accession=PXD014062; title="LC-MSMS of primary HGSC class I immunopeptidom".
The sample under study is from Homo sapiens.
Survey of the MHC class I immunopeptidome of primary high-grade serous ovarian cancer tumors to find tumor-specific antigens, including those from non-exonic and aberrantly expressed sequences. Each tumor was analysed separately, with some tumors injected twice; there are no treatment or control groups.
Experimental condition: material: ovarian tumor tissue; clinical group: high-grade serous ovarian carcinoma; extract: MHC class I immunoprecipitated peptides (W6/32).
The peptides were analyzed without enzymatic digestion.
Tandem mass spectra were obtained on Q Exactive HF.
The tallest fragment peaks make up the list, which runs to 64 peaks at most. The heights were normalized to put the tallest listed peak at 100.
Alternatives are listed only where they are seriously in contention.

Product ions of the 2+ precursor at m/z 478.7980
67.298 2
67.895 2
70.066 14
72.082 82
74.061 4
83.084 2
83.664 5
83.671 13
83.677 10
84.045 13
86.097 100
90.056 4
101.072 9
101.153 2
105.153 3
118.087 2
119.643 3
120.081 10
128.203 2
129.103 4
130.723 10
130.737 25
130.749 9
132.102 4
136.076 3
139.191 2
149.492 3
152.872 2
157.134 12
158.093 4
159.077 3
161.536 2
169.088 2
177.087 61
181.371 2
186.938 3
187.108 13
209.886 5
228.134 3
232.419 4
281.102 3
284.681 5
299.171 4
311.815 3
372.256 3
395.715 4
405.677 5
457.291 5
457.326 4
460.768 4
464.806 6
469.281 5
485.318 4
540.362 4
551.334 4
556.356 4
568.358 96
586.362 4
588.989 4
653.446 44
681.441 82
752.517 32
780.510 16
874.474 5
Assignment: NLIRAIVSA (prob. 0.95)
Mods: none; Chemical formula: C42H77N13O12; Calculated monoisotopic mass: 955.5815 Da; Mass error: -0.0 ppm; Cleavages seen: 5 of 8; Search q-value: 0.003; From protein: Maestro heat-like repeat-containing protein family member 2A (MROH2A, A6NES4); Residues: 408-416; Organism: Homo sapiens; Precursor neutral mass: 955.581 Da; Order not shown by the fragments: N1-L2, I3-A5
What each peak is: Imm-L/I (86.097) | b5 (568.358) | b6 (681.441) | Imm-V (72.082) | y2 (177.087) | a6 (653.446) | a7 (752.517) | b7 (780.510) | VS internal (187.108) | b5²⁺ (284.681) | a5 (540.362) | y1 (90.056) | b5-NH3 (551.334) | y2-H2O (159.077) | b2 (228.134)